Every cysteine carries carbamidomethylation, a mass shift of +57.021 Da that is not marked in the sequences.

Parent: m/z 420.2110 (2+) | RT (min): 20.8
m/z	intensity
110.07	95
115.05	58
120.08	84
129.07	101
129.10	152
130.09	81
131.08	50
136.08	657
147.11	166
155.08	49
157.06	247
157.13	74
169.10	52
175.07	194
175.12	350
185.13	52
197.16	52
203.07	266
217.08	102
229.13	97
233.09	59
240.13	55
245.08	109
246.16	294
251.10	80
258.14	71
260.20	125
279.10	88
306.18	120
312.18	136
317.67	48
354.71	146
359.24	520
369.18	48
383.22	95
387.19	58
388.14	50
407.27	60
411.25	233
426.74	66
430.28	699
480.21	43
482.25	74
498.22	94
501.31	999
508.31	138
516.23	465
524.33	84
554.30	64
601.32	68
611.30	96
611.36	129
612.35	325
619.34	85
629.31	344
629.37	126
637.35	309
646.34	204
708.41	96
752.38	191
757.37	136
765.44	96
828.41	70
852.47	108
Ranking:
#1 SDETFLK (near certain, 99%)
Calculated mass: 838.4072 Da
Explained intensity: 18%
Cleavages seen: 6 of 6
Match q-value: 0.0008
Residues the ladder does not order: none
Fragment assignments: y1 +K = 147.11, y2 +L = 260.20, y3 +F = 407.27, y4 +T = 508.31, y5 +E = 637.35, y6 +D = 752.38, b2 +SD = 203.07, y1-H2O = 129.10, y1-NH3 = 130.09, y5-H2O = 619.34, a2 = 175.07, immonium F = 120.08

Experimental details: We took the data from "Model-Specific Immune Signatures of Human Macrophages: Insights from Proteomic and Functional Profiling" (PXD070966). The biological material was derived from Homo sapiens. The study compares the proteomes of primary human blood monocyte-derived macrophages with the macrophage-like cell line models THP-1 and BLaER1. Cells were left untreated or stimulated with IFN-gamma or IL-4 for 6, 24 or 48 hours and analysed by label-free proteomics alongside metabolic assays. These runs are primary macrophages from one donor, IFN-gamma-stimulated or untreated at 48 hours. Conditions of this sample: material: PBMC-derived macrophages; treatment: IFN-gamma; dose: 10 ng/mL; time: 48 h; medium: RPMI-1640 with 5% human serum and M-CSF. The peptides result from digestion with trypsin. Peptides were fragmented with HCD and the spectra were recorded on Orbitrap Exploris 480.